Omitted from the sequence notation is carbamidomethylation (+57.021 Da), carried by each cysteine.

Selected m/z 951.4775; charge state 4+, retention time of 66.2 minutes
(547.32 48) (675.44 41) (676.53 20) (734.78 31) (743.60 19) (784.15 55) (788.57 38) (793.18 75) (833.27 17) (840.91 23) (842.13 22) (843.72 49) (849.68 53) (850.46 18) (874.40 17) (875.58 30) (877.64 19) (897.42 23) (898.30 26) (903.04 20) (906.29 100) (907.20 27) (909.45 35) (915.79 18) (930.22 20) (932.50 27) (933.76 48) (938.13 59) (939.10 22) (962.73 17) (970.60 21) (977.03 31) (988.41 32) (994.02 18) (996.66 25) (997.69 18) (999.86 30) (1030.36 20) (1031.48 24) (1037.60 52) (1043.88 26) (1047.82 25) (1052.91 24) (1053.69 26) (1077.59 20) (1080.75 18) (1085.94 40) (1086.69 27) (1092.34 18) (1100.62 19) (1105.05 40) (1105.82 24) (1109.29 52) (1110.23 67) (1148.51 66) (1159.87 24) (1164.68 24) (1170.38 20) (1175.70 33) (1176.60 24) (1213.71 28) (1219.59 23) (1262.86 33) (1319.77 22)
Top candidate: YLMAVQNHLLSNTVLIKPDENEDSDSSLQGETLK isolated at M+1
Reliability: fair
Other possibilities: YLMAVQNHLLSN[Deamidated]TVLIKPDENEDSDSSLQGETLK (speculative); YLMAVQN[Deamidated]HLLSNTVLIKPDENEDSDSSLQGETLK (speculative)
Protein match: HECT domain E3 ubiquitin protein ligase 4 (Hectd4, E9Q2E4); Taxon: Mus musculus; Precursor neutral mass: 3801.881 Da (M+1 peak)
Peak identities (top candidate):
mz,ion
547.32,y5
675.44,y6
676.53,y6 isotope
743.60,b13²⁺
788.57,y7
793.18,b14²⁺
849.68,b15²⁺
875.58,y8
906.29,b16²⁺
909.45,b24³⁺
932.50,y17²⁺
962.73,y9
996.66,y18²⁺
1077.59,y10
1105.05,b30³⁺
1164.68,y11
1219.59,b33³⁺
1319.77,b23²⁺

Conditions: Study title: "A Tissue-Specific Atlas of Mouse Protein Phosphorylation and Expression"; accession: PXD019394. Source species: Mus musculus. Conditions of this sample: run type: fraction series; material: brain; extract: whole proteome, in-gel tryptic digest; fraction: 1. Proteolysis was carried out with trypsin. The instrument was LTQ Orbitrap, and the fragmentation method was CID. MS2 resolution: low (0.5 m/z tolerance).